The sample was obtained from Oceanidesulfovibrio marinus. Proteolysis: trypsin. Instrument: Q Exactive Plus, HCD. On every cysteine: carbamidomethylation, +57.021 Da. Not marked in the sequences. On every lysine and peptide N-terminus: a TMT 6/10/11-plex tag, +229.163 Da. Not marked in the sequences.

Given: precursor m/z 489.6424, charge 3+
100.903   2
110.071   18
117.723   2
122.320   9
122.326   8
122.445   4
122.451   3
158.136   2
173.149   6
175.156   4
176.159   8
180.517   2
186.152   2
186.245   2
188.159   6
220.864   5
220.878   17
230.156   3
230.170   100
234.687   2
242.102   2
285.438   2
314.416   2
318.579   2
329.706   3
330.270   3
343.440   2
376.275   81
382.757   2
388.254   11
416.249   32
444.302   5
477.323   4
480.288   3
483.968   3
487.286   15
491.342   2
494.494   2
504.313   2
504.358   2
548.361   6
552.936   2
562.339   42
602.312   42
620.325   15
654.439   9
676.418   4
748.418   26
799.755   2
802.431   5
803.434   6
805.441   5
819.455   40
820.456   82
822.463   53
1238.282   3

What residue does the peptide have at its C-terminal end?
Lysine, K.

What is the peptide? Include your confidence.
{"TLPLHQATK": "very strong, 99%"}

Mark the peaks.
110.07 imm(H)
230.17 intact tag
329.71 y4-H2O++
376.28 y1+
444.30 b2+
477.32 y2+
483.97 prec-NH3+++
487.29 b7-NH3++
548.36 y3+
654.44 b4+
676.42 y4+

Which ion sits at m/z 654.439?
The peak at m/z 654.439 is the ion b4+, which here means the first 4 residues (TLPL), charge 1+.

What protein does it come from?
IclR family transcriptional regulator (DQK91_15270, A0A6P1ZGS5), residues 189 to 197.